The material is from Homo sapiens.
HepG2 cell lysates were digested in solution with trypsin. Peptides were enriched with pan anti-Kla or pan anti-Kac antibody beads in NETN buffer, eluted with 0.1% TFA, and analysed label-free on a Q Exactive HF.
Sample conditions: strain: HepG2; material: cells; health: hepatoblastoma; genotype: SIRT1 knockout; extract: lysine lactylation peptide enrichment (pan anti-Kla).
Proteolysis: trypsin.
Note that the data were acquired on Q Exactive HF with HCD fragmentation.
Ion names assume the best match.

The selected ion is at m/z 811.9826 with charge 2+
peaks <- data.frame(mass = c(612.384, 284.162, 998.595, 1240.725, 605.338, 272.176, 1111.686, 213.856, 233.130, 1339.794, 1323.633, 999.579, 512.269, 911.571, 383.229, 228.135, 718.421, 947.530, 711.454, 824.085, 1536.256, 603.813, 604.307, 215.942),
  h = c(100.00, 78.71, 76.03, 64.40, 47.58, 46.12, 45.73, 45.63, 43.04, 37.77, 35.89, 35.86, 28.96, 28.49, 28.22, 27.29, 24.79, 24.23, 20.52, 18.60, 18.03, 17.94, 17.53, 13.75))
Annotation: int(VQ) = 228.135, b3 = 284.162, b4 = 383.229, b5 = 512.269, y5 = 612.384, y6 = 711.454, y7 = 911.571, y8 = 998.595, y9 = 1111.686, y10 = 1240.725, y11 = 1339.794
Likeliest peptide: SPVVELSK(lac)VPLVQR
Confidence in the match: likely, 75%